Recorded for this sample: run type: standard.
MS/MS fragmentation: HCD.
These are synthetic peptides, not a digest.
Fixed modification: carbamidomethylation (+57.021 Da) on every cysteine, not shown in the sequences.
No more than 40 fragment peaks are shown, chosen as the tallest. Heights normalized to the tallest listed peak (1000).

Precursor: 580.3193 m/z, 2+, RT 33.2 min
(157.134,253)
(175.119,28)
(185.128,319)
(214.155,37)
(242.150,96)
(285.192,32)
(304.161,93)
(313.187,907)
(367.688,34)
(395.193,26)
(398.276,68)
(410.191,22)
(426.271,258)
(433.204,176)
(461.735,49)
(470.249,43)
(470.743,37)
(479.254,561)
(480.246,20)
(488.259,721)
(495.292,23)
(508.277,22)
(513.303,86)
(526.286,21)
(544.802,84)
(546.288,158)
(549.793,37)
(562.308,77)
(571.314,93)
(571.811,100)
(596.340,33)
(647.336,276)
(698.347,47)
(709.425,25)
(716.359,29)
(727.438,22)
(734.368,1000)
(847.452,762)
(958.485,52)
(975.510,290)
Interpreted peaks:
mz,ion
175.12,y1 +R
304.16,y2 +E
433.20,y3 +E
546.29,y4 +L
647.34,y5 +T
734.37,y6 +S
367.69,y6^2
847.45,y7 +I
975.51,y8 +Q
488.26,y8^2
544.80,y9^2 +L
185.13,b2 +AL
313.19,b3 +Q
426.27,b4 +I
513.30,b5 +S
727.44,b7 +TL
716.36,y6-H2O
958.49,y8-NH3
479.25,y8-H2O^2
495.29,b5-H2O
596.34,b6-H2O
709.43,b7-H2O
157.13,a2
285.19,a3
398.28,a4
571.31,precursor-H2O^2
571.81,precursor-NH3^2
214.16,int LQ-CO
242.15,int LQ
Sequence: ALQISTLEER, probability 99%
Formula: C49H86N14O18 | Calculated mass: 1158.6245 Da | Explained intensity: 94% | Bond coverage: 9 of 9 | Residues whose order the peaks leave open: none